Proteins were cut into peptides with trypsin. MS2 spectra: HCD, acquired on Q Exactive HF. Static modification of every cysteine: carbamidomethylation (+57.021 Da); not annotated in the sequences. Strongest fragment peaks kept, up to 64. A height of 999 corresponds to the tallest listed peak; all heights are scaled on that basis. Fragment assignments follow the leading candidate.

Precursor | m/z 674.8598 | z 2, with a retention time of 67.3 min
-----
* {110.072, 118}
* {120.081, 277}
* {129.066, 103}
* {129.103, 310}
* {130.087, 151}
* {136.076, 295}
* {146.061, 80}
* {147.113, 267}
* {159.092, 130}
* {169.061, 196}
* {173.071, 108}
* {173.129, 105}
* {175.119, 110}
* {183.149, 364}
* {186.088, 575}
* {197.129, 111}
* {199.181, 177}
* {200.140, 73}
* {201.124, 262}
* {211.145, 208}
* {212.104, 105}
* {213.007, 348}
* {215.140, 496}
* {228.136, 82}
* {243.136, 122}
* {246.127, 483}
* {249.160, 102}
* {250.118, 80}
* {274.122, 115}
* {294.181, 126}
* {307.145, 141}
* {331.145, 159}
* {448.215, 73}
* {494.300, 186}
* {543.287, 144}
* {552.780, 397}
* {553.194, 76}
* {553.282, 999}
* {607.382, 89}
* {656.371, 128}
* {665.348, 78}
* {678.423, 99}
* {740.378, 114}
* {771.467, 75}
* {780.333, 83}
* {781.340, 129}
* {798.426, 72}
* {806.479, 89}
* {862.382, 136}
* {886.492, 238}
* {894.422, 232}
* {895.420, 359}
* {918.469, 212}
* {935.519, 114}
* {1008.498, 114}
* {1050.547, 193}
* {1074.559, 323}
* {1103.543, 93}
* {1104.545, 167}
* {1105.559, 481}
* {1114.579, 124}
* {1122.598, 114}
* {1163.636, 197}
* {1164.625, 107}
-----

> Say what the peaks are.
147.113 (y1 +K) | 294.181 (y2 +F) | 494.300 (y4 +SL) | 607.382 (y5 +I) | 678.423 (y6 +A) | 806.479 (y7 +Q) | 935.519 (y8 +E) | 1050.547 (y9 +D) | 1163.636 (y10 +L) | 186.088 (b2 +GQ) | 129.103 (y1-18) | 130.087 (y1-17) | 169.061 (b2-17) | 120.081 (Imm-F)

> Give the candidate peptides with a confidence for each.
GQLDEQAISLFK
Conf.: secure, 99%
Other possibilities: none found